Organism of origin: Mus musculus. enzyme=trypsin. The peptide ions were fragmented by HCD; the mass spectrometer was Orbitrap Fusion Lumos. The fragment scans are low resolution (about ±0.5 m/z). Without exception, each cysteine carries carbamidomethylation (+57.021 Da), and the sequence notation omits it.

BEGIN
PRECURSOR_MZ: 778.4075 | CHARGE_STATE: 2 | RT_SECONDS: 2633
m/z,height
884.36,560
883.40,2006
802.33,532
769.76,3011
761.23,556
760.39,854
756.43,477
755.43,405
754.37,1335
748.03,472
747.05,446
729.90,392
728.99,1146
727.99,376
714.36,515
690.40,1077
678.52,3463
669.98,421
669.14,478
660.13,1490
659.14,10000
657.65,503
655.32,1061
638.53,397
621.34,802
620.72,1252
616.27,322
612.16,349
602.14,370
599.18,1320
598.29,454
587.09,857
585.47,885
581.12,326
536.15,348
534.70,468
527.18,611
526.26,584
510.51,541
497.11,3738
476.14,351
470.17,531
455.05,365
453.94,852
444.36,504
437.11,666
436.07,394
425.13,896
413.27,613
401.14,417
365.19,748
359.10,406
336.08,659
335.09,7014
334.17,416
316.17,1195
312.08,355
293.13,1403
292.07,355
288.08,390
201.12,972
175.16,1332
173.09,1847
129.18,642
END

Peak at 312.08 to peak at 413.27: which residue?
The gap comes to 101.19. The residue that fits is threonine (T), residue mass 101.05.

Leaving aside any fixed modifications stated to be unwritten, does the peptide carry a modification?
No, none.

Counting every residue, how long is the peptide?
14 residues long.

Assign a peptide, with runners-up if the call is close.
TVDATGKEVELTHR
Confidence in the match: 99%

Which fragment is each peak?
y12++ 678.52 | p-H2O++ 769.76 | y7 or b9-H2O 883.40 | a2 173.09 | y6 754.37 | y1 175.16 | y11++ 620.72 | b3 316.17 | y5 655.32 | b2 201.12 | y10++ 585.47 | y3 413.27 | b6-H2O 527.18 | y4 526.26 | b8 802.33 | b5-H2O 470.17 | a4 359.10 | y6 isotope 755.43 | a3 288.08 | y2 312.08

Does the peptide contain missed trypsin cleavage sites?
Yes; the enzyme missed 1, after K7.

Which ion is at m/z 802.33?
That peak, m/z 802.33, is b8: the first 8 residues (TVDATGKE), charge 1+.

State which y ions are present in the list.
y1, y2, y3, y4, y5, y6, y10, y11 and y12.

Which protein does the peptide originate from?
U4/U6 small nuclear ribonucleoprotein Prp3 (Prpf3, Q922U1), residues 264 to 277.